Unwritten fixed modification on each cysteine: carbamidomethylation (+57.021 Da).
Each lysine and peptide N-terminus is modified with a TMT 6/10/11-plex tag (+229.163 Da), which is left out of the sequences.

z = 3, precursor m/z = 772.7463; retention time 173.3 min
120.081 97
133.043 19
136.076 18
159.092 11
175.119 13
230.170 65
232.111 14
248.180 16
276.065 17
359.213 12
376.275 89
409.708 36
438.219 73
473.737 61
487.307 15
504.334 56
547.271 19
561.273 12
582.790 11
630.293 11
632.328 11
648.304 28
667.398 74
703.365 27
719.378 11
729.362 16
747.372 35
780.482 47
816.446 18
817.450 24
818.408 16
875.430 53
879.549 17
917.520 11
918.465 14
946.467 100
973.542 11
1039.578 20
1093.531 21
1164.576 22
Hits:
1. DSESVAGAFALCVLYQK, probability 0.99
Modified residues: only the fixed ones; Chemical formula: C98[13C]8H168N22[15N]2O31S; Theoretical neutral mass: 2315.2237 Da; Mass error: -2.9 ppm; Backbone bonds with an ion: 14 of 16; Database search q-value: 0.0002; Species: Homo sapiens; Precursor neutral mass: 2315.217 Da
Interpreted peaks:
120.081 97 imm. F
133.043 19 imm. C(cam)
136.076 18 imm. Y
159.092 11 unassigned
175.119 13 unassigned
230.170 65 tag ion
232.111 14 unassigned
248.180 16 unassigned
276.065 17 unassigned
359.213 12 unassigned
376.275 89 y1
409.708 36 unassigned
438.219 73 unassigned
473.737 61 unassigned
487.307 15 y2-NH3
504.334 56 y2
547.271 19 unassigned
561.273 12 b3
582.790 11 unassigned
630.293 11 b4-H2O
632.328 11 unassigned
648.304 28 b4
667.398 74 y3
703.365 27 unassigned
719.378 11 a5
729.362 16 b5-H2O
747.372 35 b5
780.482 47 y4
816.446 18 unassigned
817.450 24 unassigned
818.408 16 b6
875.430 53 b7
879.549 17 y5
917.520 11 unassigned
918.465 14 unassigned
946.467 100 b8
973.542 11 unassigned
1039.578 20 y6
1093.531 21 b9
1164.576 22 b10

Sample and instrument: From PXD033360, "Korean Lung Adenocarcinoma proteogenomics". The sample material stems from Homo sapiens. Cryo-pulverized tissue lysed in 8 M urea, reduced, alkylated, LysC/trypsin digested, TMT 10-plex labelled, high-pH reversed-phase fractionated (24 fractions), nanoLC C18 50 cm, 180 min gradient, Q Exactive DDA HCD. Conditions of this sample: material: lung tissue; clinical group: never-smoker lung adenocarcinoma without EGFR or ALK alteration; extract: tryptic peptides, high-pH reversed-phase fraction, global proteome; fraction: 9. Digestion enzyme: trypsin. Recorded with HCD fragmentation (instrument: Q Exactive).